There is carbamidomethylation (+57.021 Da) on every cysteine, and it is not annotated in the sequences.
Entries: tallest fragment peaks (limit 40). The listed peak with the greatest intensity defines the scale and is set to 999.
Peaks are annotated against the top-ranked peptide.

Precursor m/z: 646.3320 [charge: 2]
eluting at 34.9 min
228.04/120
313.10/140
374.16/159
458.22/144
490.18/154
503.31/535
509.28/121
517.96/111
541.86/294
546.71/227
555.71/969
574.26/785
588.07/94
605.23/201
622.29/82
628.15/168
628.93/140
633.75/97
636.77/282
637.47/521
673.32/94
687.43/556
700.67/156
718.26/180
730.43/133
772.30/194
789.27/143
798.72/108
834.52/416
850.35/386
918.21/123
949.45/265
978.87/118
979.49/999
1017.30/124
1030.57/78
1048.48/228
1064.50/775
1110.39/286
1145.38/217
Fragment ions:
| m/z | ion |
|---|---|
| 574.26 | y5 |
| 1064.50 | y9 |
| 687.43 | y6 |
| 503.31 | y4 |
| 637.47 | precursor-18(2+) |
| 834.52 | y7 |
| 949.45 | y8 |
| 1145.38 | b10 |
| 605.23 | b5 |
| 772.30 | b7-17 |
| 718.26 | b6 |
| 374.16 | y3 |
| 458.22 | b4 |
| 789.27 | b7 |
| 1017.30 | b9 |
| 918.21 | b8 |
| 228.04 | b2 |
| 588.07 | b5-17 |
First choice: LNDDFLAEVQK [confident]
Modified residues: none
Chemical formula: C57H90N14O20
Precursor mass error: +3.0 ppm
Matched intensity: 51%
Organism: Anaerotignum neopropionicum
Residues the ladder does not order: L1-N2

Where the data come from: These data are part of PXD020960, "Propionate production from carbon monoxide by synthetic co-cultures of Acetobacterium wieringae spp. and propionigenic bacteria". Organisms in this study: Acetobacterium wieringae and Anaerotignum neopropionicum DSM 3847. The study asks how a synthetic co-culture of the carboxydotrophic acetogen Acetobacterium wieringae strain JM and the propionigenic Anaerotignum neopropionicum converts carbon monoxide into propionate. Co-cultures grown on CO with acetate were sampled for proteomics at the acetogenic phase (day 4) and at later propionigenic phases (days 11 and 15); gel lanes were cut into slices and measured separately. The enzyme used for digestion was trypsin. Tandem mass spectra were obtained on LTQ Orbitrap by means of CID fragmentation. Fragments were measured at unit resolution, so match them within 0.5 m/z.